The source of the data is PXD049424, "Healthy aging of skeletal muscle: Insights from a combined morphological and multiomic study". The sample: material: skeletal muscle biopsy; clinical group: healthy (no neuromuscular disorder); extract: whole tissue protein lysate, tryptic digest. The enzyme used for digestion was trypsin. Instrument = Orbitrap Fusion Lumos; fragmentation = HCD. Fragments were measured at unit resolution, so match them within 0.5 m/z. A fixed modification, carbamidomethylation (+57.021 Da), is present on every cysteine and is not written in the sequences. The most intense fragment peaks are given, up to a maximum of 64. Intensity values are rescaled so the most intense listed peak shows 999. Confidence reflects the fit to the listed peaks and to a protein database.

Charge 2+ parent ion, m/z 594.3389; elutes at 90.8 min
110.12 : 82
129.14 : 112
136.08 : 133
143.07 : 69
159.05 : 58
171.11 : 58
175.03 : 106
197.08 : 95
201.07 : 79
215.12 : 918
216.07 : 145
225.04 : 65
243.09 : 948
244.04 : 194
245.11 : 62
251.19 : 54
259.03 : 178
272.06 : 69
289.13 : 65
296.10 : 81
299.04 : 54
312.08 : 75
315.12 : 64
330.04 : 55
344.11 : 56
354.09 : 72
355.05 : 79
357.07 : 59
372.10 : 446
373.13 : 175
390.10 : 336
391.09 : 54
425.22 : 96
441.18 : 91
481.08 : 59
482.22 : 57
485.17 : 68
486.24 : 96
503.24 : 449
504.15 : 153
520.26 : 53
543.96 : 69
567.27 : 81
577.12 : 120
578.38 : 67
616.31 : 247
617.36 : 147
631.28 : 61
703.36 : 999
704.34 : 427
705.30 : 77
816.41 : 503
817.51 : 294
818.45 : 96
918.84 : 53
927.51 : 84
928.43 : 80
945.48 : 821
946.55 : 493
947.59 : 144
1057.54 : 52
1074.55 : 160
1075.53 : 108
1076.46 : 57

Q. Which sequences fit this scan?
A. LEELSLLTNR
Match confidence: very strong

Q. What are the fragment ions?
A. 175.03 -> y1 | 215.12 -> a2 | 225.04 -> b2-H2O | 243.09 -> b2 | 272.06 -> y2-NH3 | 289.13 -> y2 | 344.11 -> a3 | 354.09 -> b3-H2O | 355.05 -> b3-NH3 | 372.10 -> b3 | 390.10 -> y3 | 391.09 -> y3 isotope | 485.17 -> b4 | 486.24 -> y4-NH3 | 503.24 -> y4 | 504.15 -> y4 isotope | 616.31 -> y5 | 703.36 -> y6 | 704.34 -> y6 isotope | 816.41 -> y7 | 817.51 -> y7 isotope | 927.51 -> y8-H2O | 945.48 -> y8 | 946.55 -> y8 isotope | 1057.54 -> y9-NH3 | 1074.55 -> y9 | 1075.53 -> y9 isotope

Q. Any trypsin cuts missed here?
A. Missed sites: 0.

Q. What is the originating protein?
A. Myozenin-1 (MYOZ1, Q9NP98), residues 46 to 55.

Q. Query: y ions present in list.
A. y1, y2, y3, y4, y5, y6, y7, y8 and y9.